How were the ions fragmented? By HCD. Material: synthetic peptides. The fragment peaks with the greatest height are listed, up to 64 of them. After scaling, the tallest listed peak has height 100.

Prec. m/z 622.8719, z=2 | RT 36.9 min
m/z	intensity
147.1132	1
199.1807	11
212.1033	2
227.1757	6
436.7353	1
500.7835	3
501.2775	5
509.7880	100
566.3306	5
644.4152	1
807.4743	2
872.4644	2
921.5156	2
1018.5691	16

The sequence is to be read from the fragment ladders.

Precursor (2+) at m/z 622.8719: neutral mass 1243.729 Da.

y series, reading in from the C-terminus, initial value water plus a proton (19.018):
y1 147.1132: +128.0954 = K
y? 644.4152: +497.3020 = an unassigned stretch
y? 807.4743: +163.0591 = Y
y? 921.5156: +114.0413 = N
y? 1018.5691: +97.0535 = P
Beyond the last y ion, up to the whole peptide (MH+): 226.17 = maybe L/I + L/I

These steps get as far as (226.17 Da)PNY(497.3020 Da)K, leaving the gaps open.

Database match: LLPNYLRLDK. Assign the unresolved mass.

LL accounts for the 226.17 gap (calc. 226.168).
LRLD accounts for the 497.3020 gap (calc. 497.296).
Its calculated mass is 1243.729 Da, and the precursor gives 1243.729.

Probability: 99%
What each peak is: 147.1132 y1, 644.4152 y5, 807.4743 y6, 921.5156 y7, 1018.5691 y8, 509.7880 y8 2+, 566.3306 y9 2+, 227.1757 b2, 500.7835 y8-H2O 2+, 501.2775 y8-NH3 2+, 199.1807 a2, 212.1033 PN internal